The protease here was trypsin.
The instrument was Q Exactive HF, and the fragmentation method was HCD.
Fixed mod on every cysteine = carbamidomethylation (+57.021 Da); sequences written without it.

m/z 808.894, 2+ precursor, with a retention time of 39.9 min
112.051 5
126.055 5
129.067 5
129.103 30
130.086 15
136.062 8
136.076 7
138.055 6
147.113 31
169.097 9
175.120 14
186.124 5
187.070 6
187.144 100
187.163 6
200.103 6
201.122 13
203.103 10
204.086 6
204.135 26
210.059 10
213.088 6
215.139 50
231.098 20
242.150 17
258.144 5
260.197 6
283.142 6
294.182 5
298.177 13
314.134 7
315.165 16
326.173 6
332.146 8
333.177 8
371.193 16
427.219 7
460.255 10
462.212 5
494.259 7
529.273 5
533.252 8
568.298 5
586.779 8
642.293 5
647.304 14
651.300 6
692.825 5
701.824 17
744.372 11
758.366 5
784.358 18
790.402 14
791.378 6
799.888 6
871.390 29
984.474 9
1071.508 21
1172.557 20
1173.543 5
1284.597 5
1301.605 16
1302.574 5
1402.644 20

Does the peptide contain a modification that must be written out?
Modifications to report: none.

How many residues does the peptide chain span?
Length: 15 residues.

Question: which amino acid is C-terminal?
Lysine, K.

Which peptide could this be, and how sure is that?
{"TLTETSLSHNAEEGK": "secure"}

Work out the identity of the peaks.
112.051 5 unknown
126.055 5 unknown
129.067 5 unknown
129.103 30 y1-H2O
130.086 15 y1-NH3
136.062 8 unknown
136.076 7 unknown
138.055 6 unknown
147.113 31 y1
169.097 9 unknown
175.120 14 unknown
186.124 5 y2-H2O
187.070 6 int EG
187.144 100 a2
187.163 6 unknown
200.103 6 unknown
201.122 13 int SL
203.103 10 int TE-CO
204.086 6 unknown
204.135 26 y2
210.059 10 unknown
213.088 6 int TE-H2O
215.139 50 b2
231.098 20 int TE
242.150 17 unknown
258.144 5 unknown
260.197 6 unknown
283.142 6 unknown
294.182 5 unknown
298.177 13 b3-H2O
314.134 7 int TET-H2O
315.165 16 y3-H2O
326.173 6 unknown
332.146 8 int TET
333.177 8 y3
371.193 16 unknown
427.219 7 b4-H2O
460.255 10 unknown
462.212 5 y4
494.259 7 unknown
529.273 5 unknown
533.252 8 y5
568.298 5 unknown
586.779 8 y11^2
642.293 5 y12-H2O^2
647.304 14 y6
651.300 6 y12^2
692.825 5 y13-H2O^2
701.824 17 y13^2
744.372 11 unknown
758.366 5 y14^2
784.358 18 y7
790.402 14 unknown
791.378 6 unknown
799.888 6 parent-H2O^2
871.390 29 y8
984.474 9 y9
1071.508 21 y10
1172.557 20 y11
1173.543 5 unknown
1284.597 5 b12
1301.605 16 y12
1302.574 5 unknown
1402.644 20 y13

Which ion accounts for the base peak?
The peak at m/z 187.144 is assigned to a2, which represents the first 2 residues (TL), charge 1+, minus CO.

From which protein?
Importin subunit alpha-2 (ima-2, P91276, Caenorhabditis elegans), residues 2 to 16.